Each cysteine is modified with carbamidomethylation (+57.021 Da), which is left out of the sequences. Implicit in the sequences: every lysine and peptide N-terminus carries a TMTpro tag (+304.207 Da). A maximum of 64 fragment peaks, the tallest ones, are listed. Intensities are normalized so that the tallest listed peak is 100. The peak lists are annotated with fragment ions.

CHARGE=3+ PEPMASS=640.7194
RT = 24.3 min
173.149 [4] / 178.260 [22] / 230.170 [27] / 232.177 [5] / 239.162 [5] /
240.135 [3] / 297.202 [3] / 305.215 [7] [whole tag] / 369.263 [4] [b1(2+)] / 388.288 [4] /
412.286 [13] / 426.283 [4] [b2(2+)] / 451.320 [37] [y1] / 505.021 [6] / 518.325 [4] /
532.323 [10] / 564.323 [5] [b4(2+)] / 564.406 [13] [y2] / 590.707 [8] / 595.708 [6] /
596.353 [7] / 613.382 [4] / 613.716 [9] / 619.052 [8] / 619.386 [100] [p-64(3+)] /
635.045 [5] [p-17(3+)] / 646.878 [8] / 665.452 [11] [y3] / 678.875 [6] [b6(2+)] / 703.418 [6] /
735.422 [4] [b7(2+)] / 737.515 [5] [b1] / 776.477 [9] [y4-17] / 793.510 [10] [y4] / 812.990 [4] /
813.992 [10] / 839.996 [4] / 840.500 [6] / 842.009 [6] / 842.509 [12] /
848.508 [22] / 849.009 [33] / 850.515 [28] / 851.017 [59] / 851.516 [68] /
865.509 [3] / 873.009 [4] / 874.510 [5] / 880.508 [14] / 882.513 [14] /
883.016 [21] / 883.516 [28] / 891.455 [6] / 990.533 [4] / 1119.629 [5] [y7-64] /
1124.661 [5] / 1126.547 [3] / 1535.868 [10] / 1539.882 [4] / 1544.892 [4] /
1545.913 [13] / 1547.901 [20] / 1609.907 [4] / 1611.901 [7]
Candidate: KNM[Oxidation]EQTIK, strong
Modifications: oxidation on M3 | Formula: C65[13C]21H149N15[15N]6O24S | Monoisotopic mass: 1919.1332 Da | Backbone bonds with an ion: 6 of 7 | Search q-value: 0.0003 | Stretches of unproven order: M3-E4

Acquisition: In terms of species, the sample is from Mus musculus. The digestion used trypsin. How were the spectra acquired? On Orbitrap Fusion Lumos, using HCD.